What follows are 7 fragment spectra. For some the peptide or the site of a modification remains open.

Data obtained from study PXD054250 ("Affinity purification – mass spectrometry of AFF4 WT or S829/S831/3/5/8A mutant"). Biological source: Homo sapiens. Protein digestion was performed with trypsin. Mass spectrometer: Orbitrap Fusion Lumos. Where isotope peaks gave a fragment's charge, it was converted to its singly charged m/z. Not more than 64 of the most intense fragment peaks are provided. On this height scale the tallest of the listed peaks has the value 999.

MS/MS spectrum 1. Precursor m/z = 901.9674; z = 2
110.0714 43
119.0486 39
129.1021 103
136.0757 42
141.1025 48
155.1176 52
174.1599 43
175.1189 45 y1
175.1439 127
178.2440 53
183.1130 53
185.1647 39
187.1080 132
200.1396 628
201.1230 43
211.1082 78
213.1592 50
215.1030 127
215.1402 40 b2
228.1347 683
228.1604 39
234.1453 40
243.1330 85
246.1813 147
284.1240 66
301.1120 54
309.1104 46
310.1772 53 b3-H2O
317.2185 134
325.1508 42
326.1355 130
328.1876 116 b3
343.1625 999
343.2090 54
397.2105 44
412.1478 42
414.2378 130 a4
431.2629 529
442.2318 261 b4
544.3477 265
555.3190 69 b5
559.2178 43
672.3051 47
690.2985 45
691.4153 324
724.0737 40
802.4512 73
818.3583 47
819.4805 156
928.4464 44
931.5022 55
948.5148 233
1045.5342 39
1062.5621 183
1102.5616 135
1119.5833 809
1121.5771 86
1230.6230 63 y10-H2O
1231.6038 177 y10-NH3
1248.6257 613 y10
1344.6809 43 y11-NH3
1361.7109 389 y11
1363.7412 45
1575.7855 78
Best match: TIP[Oxidation]NLTSRPTPM[Oxidation]TWR, probability 35%; else something unlisted, probability 65%

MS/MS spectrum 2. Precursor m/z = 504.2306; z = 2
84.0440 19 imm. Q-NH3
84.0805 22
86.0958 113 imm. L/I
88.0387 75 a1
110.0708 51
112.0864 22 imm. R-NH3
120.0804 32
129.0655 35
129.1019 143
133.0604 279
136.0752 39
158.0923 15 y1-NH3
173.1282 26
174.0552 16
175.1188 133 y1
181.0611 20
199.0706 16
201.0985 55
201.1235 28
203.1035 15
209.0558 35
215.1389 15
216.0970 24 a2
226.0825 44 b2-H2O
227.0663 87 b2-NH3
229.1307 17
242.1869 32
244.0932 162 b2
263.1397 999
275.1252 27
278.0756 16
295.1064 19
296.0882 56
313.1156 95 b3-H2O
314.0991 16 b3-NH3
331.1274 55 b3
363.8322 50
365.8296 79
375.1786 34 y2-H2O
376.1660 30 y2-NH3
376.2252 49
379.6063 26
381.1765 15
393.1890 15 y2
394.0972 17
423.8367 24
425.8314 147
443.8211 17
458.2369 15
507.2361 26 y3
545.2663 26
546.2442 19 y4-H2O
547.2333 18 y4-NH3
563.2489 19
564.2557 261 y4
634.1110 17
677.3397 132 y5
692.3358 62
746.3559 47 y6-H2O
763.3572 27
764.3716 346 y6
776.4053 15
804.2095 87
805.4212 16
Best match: DQSLGNW[Dioxidation]R, probability 90%
Modified residues: dioxidation on W7 | Error: -0.2 ppm | Stretches of unproven order: D1-Q2

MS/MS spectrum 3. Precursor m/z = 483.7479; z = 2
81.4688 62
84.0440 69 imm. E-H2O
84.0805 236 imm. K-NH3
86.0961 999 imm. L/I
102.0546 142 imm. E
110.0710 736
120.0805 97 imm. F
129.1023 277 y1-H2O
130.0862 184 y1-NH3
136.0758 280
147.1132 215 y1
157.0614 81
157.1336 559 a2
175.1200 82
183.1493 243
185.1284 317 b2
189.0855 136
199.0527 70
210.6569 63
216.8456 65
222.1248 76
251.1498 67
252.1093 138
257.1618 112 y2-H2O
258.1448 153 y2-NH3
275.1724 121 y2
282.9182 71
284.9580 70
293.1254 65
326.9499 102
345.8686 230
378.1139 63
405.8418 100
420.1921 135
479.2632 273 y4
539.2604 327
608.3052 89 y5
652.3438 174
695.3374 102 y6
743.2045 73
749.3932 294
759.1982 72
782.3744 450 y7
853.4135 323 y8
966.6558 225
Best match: LASSEGFQK, probability 99%
Modified residues: none | Error: -0.6 ppm | Stretches of unproven order: G6-F7

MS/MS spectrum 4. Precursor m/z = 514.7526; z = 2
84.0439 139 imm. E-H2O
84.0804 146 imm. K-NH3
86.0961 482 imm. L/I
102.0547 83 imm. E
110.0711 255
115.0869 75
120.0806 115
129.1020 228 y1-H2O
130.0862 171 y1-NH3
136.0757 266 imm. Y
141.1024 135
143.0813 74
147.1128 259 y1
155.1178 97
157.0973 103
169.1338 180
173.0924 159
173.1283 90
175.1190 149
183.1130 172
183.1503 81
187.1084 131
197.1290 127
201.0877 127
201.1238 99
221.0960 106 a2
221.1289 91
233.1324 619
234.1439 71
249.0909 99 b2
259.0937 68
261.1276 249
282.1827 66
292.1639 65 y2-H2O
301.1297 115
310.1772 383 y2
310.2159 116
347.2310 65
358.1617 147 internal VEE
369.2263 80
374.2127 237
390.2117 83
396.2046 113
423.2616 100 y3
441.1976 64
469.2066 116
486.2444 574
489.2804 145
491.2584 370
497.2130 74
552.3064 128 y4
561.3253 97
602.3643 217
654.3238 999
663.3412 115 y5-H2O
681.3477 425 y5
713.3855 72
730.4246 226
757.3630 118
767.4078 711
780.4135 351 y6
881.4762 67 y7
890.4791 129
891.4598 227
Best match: M[Oxidation]TVEEIYK, probability 99%
Modified residues: oxidation on M1 | Error: +1.0 ppm | Stretches of unproven order: none

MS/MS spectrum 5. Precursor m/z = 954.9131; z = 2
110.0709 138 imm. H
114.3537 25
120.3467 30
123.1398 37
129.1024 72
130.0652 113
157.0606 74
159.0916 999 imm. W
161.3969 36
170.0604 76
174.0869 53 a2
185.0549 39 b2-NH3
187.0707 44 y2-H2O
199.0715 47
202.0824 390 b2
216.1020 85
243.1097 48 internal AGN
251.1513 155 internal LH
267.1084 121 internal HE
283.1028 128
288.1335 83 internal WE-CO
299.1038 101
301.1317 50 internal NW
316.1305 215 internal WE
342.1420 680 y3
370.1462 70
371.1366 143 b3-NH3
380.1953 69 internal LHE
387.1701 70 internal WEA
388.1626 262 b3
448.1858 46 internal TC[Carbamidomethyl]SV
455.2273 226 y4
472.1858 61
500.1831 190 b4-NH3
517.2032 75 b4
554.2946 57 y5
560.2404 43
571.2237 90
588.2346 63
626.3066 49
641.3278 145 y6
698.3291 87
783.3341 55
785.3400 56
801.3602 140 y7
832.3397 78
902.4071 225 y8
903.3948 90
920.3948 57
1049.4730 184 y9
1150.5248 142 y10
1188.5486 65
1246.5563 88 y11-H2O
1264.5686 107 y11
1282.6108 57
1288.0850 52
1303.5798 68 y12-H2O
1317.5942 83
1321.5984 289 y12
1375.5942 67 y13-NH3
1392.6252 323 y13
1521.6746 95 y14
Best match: SNWEAGNTFTC[Carbamidomethyl]SVLHEG, probability 99%
Modified residues: carbamidomethylation on C11 | Error: +0.4 ppm | Stretches of unproven order: S1-N2, H15-G17

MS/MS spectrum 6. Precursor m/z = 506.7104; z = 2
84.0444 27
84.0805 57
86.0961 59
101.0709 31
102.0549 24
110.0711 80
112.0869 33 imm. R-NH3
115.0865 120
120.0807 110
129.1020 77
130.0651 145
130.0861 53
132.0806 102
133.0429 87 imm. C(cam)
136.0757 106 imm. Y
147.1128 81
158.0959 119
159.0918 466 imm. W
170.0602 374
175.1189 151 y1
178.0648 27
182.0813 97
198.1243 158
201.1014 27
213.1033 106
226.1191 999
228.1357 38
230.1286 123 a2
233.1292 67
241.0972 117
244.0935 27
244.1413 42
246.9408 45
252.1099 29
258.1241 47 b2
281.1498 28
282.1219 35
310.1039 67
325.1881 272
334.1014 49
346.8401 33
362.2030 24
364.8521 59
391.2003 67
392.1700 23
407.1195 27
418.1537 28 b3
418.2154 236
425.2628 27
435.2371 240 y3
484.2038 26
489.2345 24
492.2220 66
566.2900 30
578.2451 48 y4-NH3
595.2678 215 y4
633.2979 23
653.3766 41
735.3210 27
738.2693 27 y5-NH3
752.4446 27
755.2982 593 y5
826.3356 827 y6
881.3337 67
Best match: WAC[Carbamidomethyl]C[Carbamidomethyl]PYR, probability 99%
Modified residues: carbamidomethylation on C3 and carbamidomethylation on C4 | Error: +0.7 ppm | Stretches of unproven order: P5-Y6

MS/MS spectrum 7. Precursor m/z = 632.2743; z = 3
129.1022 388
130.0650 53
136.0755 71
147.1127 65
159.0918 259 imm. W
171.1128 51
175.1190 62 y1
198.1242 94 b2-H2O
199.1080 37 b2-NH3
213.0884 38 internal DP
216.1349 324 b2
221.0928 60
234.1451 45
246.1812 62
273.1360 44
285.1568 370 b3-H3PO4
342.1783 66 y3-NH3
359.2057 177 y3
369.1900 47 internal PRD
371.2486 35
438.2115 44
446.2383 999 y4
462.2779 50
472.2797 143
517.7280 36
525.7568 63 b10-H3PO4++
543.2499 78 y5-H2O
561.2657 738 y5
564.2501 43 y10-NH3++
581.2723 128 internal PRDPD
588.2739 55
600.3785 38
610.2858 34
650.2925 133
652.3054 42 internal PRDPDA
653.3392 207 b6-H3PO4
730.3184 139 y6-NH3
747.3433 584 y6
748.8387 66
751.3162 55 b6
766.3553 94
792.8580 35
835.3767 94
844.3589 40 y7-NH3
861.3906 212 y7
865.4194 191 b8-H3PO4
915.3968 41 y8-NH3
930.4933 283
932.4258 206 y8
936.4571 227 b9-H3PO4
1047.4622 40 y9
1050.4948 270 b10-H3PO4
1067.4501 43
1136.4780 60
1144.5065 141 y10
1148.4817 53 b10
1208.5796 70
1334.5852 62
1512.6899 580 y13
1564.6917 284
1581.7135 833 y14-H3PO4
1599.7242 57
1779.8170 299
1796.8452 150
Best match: SKS[Phospho]PRDPDANWDSPSR, probability 45%; else something unlisted, probability 55%